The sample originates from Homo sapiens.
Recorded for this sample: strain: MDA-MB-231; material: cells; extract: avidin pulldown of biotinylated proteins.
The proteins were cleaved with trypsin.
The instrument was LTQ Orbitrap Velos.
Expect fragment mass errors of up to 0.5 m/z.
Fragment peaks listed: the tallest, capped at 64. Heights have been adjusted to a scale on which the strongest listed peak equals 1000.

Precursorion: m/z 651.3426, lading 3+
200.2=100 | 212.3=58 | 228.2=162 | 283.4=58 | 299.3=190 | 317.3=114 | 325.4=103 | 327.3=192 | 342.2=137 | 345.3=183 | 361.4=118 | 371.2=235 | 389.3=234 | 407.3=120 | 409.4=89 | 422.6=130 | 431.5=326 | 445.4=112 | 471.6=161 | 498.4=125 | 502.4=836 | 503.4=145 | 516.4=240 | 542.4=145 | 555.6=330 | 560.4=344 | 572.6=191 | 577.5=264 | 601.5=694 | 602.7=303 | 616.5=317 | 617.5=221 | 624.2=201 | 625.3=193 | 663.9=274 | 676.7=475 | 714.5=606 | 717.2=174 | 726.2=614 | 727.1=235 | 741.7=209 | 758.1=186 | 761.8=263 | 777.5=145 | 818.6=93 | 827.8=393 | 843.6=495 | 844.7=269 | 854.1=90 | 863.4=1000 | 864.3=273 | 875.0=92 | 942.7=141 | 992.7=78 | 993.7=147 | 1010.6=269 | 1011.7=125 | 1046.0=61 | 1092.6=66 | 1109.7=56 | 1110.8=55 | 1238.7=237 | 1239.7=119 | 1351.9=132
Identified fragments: -
What it could be: no reliable match